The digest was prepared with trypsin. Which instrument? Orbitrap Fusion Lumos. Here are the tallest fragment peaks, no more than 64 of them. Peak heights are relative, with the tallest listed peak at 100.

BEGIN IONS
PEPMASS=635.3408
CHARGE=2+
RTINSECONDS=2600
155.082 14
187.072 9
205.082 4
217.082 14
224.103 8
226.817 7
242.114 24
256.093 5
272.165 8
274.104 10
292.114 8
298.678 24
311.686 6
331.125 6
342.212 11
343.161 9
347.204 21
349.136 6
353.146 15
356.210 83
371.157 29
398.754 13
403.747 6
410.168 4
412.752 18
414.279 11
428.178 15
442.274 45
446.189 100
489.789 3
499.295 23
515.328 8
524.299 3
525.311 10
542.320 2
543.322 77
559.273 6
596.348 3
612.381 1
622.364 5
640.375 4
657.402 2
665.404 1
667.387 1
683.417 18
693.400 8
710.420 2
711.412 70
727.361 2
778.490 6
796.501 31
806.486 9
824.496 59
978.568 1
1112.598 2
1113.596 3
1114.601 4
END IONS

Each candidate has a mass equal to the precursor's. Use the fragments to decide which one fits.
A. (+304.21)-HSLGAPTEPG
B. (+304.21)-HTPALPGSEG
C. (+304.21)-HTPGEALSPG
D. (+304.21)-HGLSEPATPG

Answer: B
Matched b and y fragment ions: 1 for A, 14 for B, 4 for C and 3 for D.

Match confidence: 99%
Matched peaks: {"y5": 446.189, "b2": 543.322, "b4": 711.412, "b5": 824.496, "b1": 442.274, "a5": 796.501, "int(PGSE)": 371.157, "int(PGS)": 242.114, "b5++": 412.752, "a4": 683.417, "y5-H2O": 428.178, "int(PG)": 155.082, "int(SE)": 217.082, "a1": 414.279, "y3-H2O": 274.104, "b2-H2O": 525.311, "b5-H2O": 806.486, "y2-H2O": 187.072, "int(PGS-H2O)": 224.103, "y3": 292.114, "b4-H2O": 693.400, "a2": 515.328, "y4": 349.136, "y4-H2O": 331.125, "b5-H2O++": 403.747, "y6": 559.273, "b3-H2O": 622.364, "b3": 640.375, "y2": 205.082, "b8-H2O++": 524.299, "b7++": 489.789, "y8": 727.361, "b7": 978.568, "a3": 612.381}